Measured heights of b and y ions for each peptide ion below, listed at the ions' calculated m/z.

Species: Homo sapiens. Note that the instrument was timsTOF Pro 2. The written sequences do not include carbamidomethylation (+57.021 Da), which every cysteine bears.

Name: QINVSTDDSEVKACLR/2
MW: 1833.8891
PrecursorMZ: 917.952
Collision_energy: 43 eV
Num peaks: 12
356.19 77 b3
448.23 39 y3
455.26 58 b4
519.27 34 y4
542.29 23 b5
758.37 33 b7
875.48 100 y7
1077.54 16 y9
1188.54 36 b11
1293.61 41 y11
1316.63 7 b12
1380.64 44 y12

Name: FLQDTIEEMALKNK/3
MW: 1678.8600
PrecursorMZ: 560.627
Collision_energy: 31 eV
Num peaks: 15
261.16 65 y2
352.71 77 y6++
389.25 67 y3
538.29 99 y9++
573.37 73 y5
588.82 68 y10++
646.33 60 y11++
704.41 59 y6
710.36 59 y12++
710.36 75 b12++
833.45 46 y7
962.50 100 y8
976.46 48 b8
1075.58 42 y9
1176.63 46 y10

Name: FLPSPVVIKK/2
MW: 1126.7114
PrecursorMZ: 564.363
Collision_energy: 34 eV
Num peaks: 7
275.21 47 y2
388.29 39 y3
487.36 25 y4
586.43 78 y5
683.48 100 y6
770.51 49 y7
867.57 93 y8

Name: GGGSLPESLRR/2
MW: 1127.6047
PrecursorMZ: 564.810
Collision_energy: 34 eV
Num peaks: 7
259.10 71 b4
372.19 100 b5
531.34 31 y4
757.43 47 y6
870.52 60 y7
954.50 31 b10
1014.57 26 y9

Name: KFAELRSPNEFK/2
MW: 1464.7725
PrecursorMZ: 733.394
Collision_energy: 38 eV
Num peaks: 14
276.17 85 b2
294.18 73 y2
476.25 46 b4
634.32 10 y5
721.35 25 y6
745.44 100 b6
929.52 46 b8
990.54 69 y8
1043.56 60 b9
1119.58 52 y9
1172.61 46 b10
1190.62 54 y10
1319.67 52 b11
1337.68 60 y11

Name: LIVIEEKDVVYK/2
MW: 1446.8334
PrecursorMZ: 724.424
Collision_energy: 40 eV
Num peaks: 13
310.18 79 y2
326.24 53 b3
409.24 40 y3
508.31 13 y4
751.43 90 y6
880.48 78 y7
940.53 9 b8
1009.52 24 y8
1039.60 24 b9
1122.60 100 y9
1138.67 10 b10
1221.67 20 y10
1334.76 56 y11